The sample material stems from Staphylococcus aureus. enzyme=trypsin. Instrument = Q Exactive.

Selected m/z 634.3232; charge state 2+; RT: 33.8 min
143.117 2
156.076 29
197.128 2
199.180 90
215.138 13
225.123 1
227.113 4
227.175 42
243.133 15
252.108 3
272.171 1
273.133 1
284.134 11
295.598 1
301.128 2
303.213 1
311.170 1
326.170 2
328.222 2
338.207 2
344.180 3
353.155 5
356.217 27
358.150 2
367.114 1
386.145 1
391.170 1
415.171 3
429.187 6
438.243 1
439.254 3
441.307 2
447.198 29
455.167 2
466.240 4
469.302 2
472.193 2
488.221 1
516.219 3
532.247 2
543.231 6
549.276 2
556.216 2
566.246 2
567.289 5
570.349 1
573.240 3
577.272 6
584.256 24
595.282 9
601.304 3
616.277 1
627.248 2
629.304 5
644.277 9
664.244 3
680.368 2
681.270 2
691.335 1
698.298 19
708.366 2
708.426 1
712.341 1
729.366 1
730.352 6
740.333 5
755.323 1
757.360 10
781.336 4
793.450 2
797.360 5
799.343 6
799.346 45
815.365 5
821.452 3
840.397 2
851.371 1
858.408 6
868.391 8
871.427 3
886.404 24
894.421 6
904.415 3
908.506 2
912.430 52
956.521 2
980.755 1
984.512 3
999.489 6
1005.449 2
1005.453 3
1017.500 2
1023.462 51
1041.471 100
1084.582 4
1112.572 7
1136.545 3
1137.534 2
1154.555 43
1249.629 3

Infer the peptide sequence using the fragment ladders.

With a charge of 2+, the precursor at m/z 634.3232 amounts to 1266.632 Da as a neutral molecule.

Reading the y ions from the C-terminus, with water plus a proton (19.018) as the start:
y1 156.076: +137.058 = H
y2 227.113: +71.037 = A
y3 284.134: +57.021 = G
y4 447.198: +163.064 = Y
y5 584.256: +137.058 = H
y6 698.298: +114.042 = N
y7 799.346: +101.048 = T
y8 912.430: +113.084 = L/I
y9 1041.471: +129.041 = E
y10 1154.555: +113.084 = L/I
The gap from the last y ion to the whole peptide (MH+) is 113.08, which corresponds to L/I

b ladder (N-terminus first), start = proton (1.007):
b2 227.175: +226.168 = a gap consistent with L/I + L/I
b3 356.217: +129.042 = E
b4 469.302: +113.085 = L/I
b5 570.349: +101.047 = T
b7 821.452: +251.103 = possibly H + N (order not shown)
b8 984.512: +163.060 = Y
b 1112.572: +128.060 = possibly Q, or A + G (order not shown)
From the final b ion to the full peptide (MH+, water subtracted): 137.06 = H

The peptide in the match is IIELTNHYGAH, at 1266.636 Da by calculation. The mass differences alone cannot distinguish L from I.

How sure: 99%
Interpreted peaks:
- y1, 156.076
- int LT-H2O, 197.128
- a2, 199.180
- int LT, 215.138
- int IE-H2O, 225.123
- y2, 227.113
- b2, 227.175
- int IE, 243.133
- int NH, 252.108
- int HY-CO, 273.133
- y3, 284.134
- int HY, 301.128
- int ELT-H2O, 326.170
- a3, 328.222
- b3-H2O, 338.207
- int ELT, 344.180
- int TNH, 353.155
- b3, 356.217
- int HYG, 358.150
- y7-H2O++, 391.170
- int NHY, 415.171
- y4-H2O, 429.187
- a4, 441.307
- y4, 447.198
- int LTNH, 466.240
- b4, 469.302
- int NHYG, 472.193
- int TNHY, 516.219
- b5, 570.349
- y5, 584.256
- y6-NH3, 681.270
- y6, 698.298
- y7-H2O, 781.336
- a7, 793.450
- y7, 799.346
- b7, 821.452
- y8-H2O, 894.421
- y8, 912.430
- a8, 956.521
- b8, 984.512
- y9-H2O, 1023.462
- y9, 1041.471
- a10, 1084.582
- b10, 1112.572
- y10-H2O, 1136.545
- y10-NH3, 1137.534
- y10, 1154.555